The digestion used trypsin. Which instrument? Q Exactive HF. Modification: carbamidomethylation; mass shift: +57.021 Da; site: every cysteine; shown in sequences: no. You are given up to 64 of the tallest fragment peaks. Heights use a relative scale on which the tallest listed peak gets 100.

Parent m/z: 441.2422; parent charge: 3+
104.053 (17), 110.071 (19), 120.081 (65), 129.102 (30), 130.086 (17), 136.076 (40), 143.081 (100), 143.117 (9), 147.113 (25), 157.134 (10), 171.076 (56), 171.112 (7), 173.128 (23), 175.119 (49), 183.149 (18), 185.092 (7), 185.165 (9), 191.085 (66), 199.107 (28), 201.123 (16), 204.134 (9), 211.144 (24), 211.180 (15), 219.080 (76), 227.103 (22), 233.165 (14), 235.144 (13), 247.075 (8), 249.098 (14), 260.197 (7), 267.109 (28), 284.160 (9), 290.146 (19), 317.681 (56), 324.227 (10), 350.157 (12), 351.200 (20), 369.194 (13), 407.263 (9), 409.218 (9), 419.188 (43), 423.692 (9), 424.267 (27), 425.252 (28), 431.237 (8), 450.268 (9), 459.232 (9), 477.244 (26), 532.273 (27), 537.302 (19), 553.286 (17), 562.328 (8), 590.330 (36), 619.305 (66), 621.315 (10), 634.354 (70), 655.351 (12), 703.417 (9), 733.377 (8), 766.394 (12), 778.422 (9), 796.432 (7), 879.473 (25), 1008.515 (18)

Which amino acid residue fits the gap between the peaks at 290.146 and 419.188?
The interval measures 129.042 and matches glutamate (E), residue mass 129.043.

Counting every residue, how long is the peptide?
The peptide has 11 residues.

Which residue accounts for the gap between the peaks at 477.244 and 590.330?
The distance between the peaks is 113.086, which fits the residue mass of leucine or isoleucine (L/I), 113.084.

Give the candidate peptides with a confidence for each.
EHPLLLSIEDR [99%]

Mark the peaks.
  619.31 y5
  175.12 y1
  419.19 y3
  590.33 b5
  267.11 b2
  532.27 y4
  477.24 b4
  290.15 y2
  110.07 immonium H
  249.10 b2-H2O
  324.23 PLL internal
  703.42 b6
  459.23 b4-H2O
Likely also present: SMPETSFHFLK, charge 3, m/z 441.88; its peaks: y1 147.11, b2 219.08, y2 260.20, y3 407.26, y6 778.42, y7 879.47, y8 1008.52